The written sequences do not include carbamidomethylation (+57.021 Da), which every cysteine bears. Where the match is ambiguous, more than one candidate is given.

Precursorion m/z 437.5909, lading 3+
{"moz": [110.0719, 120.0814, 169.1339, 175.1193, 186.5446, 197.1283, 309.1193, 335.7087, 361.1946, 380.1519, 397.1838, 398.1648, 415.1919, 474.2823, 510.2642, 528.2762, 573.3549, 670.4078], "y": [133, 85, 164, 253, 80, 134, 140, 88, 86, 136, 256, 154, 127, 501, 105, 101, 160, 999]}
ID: QQSAIIPVLWR
Conf.: 99%
Alternatives: -
Modifications: none; Error: +0.2 ppm; Matched intensity: 84%; Backbone bonds with an ion: 7 of 10; Measured neutral mass: 1309.751 Da; Residues the ladder does not order: Q1-A4
Peaks accounted for:
m/z 670.41: y5
m/z 474.28: y3
m/z 397.18: b4-H2O
m/z 175.12: y1
m/z 169.13: int PV-CO
m/z 573.35: y4
m/z 398.16: b4-NH3
m/z 197.13: int PV
m/z 415.19: b4
m/z 510.26: b5-H2O
m/z 528.28: b5
m/z 335.71: y5^2
m/z 361.19: y2

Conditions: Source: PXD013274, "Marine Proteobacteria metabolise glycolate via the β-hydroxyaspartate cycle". This sample is of Paracoccus denitrificans PD1222 origin. Recorded for this sample: strain: PD1222; material: cells; time: mid-exponential phase; extract: SDS lysate, tryptic peptides (SP3). Proteolytic enzyme: trypsin. Instrument: Q Exactive.